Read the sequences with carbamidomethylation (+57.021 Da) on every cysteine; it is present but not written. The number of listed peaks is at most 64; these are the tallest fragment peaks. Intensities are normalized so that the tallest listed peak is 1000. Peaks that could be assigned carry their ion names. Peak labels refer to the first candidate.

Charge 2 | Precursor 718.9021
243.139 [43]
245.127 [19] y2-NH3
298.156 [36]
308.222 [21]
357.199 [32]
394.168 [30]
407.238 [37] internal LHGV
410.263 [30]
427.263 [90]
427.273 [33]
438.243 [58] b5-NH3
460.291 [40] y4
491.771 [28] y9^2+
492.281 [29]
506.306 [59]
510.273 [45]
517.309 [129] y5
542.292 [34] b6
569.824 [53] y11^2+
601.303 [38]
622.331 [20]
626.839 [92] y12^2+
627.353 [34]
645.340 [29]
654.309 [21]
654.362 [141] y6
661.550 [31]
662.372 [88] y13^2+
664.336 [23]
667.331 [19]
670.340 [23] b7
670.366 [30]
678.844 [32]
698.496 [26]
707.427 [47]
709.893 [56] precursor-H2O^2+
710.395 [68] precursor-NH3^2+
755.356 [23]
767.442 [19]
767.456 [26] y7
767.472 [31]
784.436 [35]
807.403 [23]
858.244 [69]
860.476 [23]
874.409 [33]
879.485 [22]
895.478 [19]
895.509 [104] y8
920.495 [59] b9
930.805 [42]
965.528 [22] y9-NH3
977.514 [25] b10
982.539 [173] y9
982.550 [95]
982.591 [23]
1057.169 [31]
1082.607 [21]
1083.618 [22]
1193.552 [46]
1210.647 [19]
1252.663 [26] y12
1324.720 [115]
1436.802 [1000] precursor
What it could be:
1. IANGVSQLHGVVSR (99%)
Elemental formula: C61H105N21O19
Mass error: +0.1 ppm
Matched intensity: 60%
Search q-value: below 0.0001
Protein: Alpha-glucan family phosphorylase (glgP, A0A3M7TI76)

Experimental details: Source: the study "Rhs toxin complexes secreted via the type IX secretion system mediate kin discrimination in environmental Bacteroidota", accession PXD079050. Sample from Chryseobacterium nematophagum. The sample: material: culture supernatant (secreted proteins); genotype: wild type; time: overnight culture; extract: TCA precipitation. Protease for the digest: trypsin. The instrument was timsTOF HT.